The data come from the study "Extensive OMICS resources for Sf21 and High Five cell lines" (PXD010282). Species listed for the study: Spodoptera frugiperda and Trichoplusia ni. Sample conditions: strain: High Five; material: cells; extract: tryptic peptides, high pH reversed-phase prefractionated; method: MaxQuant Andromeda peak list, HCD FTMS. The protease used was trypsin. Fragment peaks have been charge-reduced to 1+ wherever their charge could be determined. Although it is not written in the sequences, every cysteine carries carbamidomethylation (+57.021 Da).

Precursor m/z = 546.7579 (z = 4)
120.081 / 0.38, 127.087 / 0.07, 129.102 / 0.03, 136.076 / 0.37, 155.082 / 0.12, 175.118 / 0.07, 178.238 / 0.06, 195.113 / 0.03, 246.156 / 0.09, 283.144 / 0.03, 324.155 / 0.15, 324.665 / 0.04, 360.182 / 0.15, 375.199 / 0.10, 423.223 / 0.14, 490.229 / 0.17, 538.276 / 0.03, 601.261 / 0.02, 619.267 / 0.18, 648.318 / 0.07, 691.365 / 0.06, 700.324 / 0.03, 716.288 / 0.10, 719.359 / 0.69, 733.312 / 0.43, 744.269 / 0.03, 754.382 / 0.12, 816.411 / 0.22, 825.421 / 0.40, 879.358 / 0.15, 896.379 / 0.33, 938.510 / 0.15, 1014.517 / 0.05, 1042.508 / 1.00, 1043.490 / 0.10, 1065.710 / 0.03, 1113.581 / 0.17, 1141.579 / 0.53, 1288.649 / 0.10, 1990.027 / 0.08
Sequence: RPEHQAPPEVFYNEDEAR [confident, 99%]
Mass error: -0.3 ppm
Intensity explained: 82%
Measured neutral mass: 2183.002 Da
Ion assignments: b9 = 1042.508, b6 = 719.359, b10 = 1141.579, y6 = 733.312, imm. F = 120.081, imm. Y = 136.076, y7 = 896.379, b7 = 816.411, y5 = 619.267, y4 = 490.229, a10 = 1113.581, y7-NH3 = 879.358, b6++ = 360.182, PPE internal = 324.155, PPEV internal = 423.223, y6-NH3 = 716.288, y3 = 375.199, b11 = 1288.649, y2 = 246.156, y1 = 175.118, b5 = 648.318, a6 = 691.365, a9 = 1014.517, b5++ = 324.665, PP internal = 195.113, y5-H2O = 601.261